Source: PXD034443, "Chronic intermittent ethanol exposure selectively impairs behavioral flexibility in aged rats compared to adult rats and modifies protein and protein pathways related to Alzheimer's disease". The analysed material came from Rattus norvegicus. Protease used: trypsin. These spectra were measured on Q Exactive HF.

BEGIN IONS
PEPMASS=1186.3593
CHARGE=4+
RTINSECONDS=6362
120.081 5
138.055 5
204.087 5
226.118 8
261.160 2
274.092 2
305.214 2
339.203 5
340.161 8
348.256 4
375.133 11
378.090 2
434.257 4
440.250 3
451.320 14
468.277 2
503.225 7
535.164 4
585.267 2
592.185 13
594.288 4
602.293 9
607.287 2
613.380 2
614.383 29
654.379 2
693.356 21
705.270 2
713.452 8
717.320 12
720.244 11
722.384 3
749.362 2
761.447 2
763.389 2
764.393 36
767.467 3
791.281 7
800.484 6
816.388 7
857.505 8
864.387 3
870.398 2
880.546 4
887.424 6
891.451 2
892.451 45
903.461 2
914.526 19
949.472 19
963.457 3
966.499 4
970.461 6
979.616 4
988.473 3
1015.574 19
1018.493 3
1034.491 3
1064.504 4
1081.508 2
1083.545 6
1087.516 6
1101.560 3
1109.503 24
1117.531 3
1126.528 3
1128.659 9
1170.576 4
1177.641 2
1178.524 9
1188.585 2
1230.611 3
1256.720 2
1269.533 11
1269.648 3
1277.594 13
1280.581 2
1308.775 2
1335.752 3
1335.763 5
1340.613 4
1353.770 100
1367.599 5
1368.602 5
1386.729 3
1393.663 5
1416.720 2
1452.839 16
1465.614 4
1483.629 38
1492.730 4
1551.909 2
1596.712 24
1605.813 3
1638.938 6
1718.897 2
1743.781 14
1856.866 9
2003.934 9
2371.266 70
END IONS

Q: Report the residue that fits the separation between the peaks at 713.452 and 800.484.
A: Peak-to-peak difference 87.032; matches serine (S), residue mass 87.032.

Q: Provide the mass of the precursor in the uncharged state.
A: Applying (m/z − 1.00728) × 4 yields 4741.408 Da.

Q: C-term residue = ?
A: That is lysine (K).

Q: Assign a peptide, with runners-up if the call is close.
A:
- (tmtpro)-EC(cam)VAQGC(cam)C(cam)VDLFLFPNQYVDVATLSVVPQLTGGSVYK(tmtpro)	near certain, 99%

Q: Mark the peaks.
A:
- 120.081: imm. F
- 226.118: internal PQ
- 261.160: internal LF
- 305.214: whole tag
- 339.203: internal PQL
- 340.161: internal PNQ
- 375.133: internal C(cam)VD
- 378.090: internal GC(cam)C(cam)
- 434.257: b1
- 440.250: internal PQLT
- 451.320: y1
- 503.225: internal PNQY
- 535.164: internal C(cam)C(cam)VD
- 594.288: b2
- 602.293: internal PNQYV
- 614.383: y2
- 693.356: b3
- 713.452: y3
- 717.320: internal PNQYVD
- 764.393: b4
- 800.484: y4
- 857.505: y5
- 892.451: b5
- 914.526: y6
- 949.472: b6
- 1015.574: y7
- 1081.508: a7
- 1109.503: b7
- 1128.659: y8
- 1256.720: y9
- 1269.533: b8
- 1335.763: y10-H2O
- 1340.613: a9
- 1353.770: y10
- 1368.602: b9
- 1452.839: y11
- 1465.614: b10-H2O
- 1483.629: b10
- 1551.909: y12
- 1596.712: b11
- 1638.938: y13
- 1743.781: b12
- 1856.866: b13
- 2003.934: b14

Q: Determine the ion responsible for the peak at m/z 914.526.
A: m/z 914.526 = y6; the last 6 residues (GGSVYK), charge 1+.

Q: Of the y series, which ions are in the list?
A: y1, y2, y3, y4, y5, y6, y7, y8, y9, y10, y11, y12 and y13.

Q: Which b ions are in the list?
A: b1, b2, b3, b4, b5, b6, b7, b8, b9, b10, b11, b12, b13 and b14.